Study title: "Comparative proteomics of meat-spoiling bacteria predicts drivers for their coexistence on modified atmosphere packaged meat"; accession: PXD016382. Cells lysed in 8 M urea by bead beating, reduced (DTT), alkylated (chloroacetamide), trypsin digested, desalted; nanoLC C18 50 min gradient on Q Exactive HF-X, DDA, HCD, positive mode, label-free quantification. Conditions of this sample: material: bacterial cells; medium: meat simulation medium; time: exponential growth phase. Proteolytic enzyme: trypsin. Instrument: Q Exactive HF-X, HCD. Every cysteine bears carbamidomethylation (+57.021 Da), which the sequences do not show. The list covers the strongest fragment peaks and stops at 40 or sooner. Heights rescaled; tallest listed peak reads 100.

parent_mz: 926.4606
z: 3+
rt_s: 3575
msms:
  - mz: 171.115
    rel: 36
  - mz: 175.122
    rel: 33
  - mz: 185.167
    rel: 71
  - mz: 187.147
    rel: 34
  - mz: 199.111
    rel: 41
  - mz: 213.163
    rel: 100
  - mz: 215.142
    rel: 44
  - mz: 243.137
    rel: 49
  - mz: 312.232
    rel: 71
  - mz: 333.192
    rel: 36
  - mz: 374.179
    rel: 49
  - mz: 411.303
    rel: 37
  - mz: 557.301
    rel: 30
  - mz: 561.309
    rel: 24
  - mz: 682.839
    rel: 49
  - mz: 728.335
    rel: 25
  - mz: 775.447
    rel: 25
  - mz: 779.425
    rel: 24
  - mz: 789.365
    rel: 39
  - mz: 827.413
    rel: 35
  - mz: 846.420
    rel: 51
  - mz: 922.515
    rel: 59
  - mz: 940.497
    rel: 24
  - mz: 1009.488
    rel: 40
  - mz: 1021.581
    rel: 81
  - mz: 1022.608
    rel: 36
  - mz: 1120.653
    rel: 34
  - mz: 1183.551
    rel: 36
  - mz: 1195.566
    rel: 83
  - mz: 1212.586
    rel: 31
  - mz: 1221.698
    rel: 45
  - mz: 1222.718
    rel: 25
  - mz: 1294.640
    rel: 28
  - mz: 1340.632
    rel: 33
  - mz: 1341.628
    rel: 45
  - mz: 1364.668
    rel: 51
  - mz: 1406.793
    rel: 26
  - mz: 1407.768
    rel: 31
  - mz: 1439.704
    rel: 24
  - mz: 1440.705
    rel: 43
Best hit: LPEREELYAEIDESYIVEFYNR, probability 0.60
Measured neutral mass: 2776.360 Da
Peak annotations: y1 = 175.12, y5 = 728.34, y6 = 827.41, y7 = 940.50, b10-H2O = 1212.59, b12-H2O = 1440.71